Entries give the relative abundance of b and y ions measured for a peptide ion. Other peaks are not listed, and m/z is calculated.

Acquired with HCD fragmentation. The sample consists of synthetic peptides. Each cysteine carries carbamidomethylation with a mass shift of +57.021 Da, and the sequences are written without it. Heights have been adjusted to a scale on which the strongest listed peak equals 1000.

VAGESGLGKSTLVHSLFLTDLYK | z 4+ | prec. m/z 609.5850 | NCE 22
171.113 214 <b2>
693.721 36 <y19+++>
736.735 18 <y20+++>
755.742 1000 <y21+++>
779.421 589 <y22+++>
899.487 18 <y7>

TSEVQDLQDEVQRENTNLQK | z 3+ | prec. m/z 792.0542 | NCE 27
147.113 47 <y1>
189.087 186 <b2>
275.171 47 <y2>
318.130 349 <b3>
417.198 140 <b4>
545.257 47 <b5>
565.799 47 <y9++>
615.333 47 <y10++>
660.284 23 <b6>
679.855 93 <y11++>
717.389 23 <y6>
737.368 140 <y12++>
764.866 23 <b13++>
801.398 256 <y13++>
857.940 326 <y14++>
915.453 721 <y15++>
979.482 1000 <y16++>
1016.453 47 <b9>
1029.016 512 <y17++>
1093.538 302 <y18++>
1137.054 70 <y19++>

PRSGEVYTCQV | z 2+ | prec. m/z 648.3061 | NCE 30
118.086 50 <y1>
246.145 360 <y2>
254.161 110 <b2>
395.198 140 <b7++>
398.215 60 <b4>
406.175 320 <y3>
445.722 160 <b8++>
507.223 90 <y4>
525.737 170 <b9++>
527.257 280 <b5>
589.767 120 <b10++>
626.326 630 <b6>
789.389 1000 <b7>
890.437 580 <b8>
1050.467 200 <b9>
1178.526 80 <b10>

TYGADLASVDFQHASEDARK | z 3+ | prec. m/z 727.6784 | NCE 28
147.113 20 <y1>
265.118 260 <b2>
322.140 160 <b3>
374.251 130 <y3>
393.177 50 <b4>
457.228 20 <y8++>
489.278 30 <y4>
508.204 50 <b5>
594.791 40 <y10++>
621.288 20 <b6>
652.305 70 <y11++>
701.839 50 <y12++>
705.353 60 <y6>
745.355 270 <y13++>
776.390 80 <y7>
780.874 390 <y14++>
837.416 220 <y15++>
894.929 310 <y16++>
913.449 80 <y8>
930.448 110 <y17++>
958.958 1000 <y18++>
1040.490 40 <y19++>
1041.507 50 <y9>
1188.576 40 <y10>
1303.603 40 <y11>

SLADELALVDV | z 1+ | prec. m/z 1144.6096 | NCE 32
201.123 600 <b2>
272.160 455 <b3>
387.187 509 <b4>
516.230 709 <b5>
629.314 782 <b6>
700.351 1000 <b7>
813.435 364 <b8>

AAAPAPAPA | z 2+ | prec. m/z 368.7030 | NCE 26
143.081 220 <b2>
187.108 1000 <y2>
214.119 60 <b3>
258.145 20 <y3>
311.171 120 <b4>
355.198 110 <y4>
382.208 170 <b5>
426.235 20 <y5>
479.261 80 <b6>
523.287 70 <y6>
550.298 120 <b7>
594.325 30 <y7>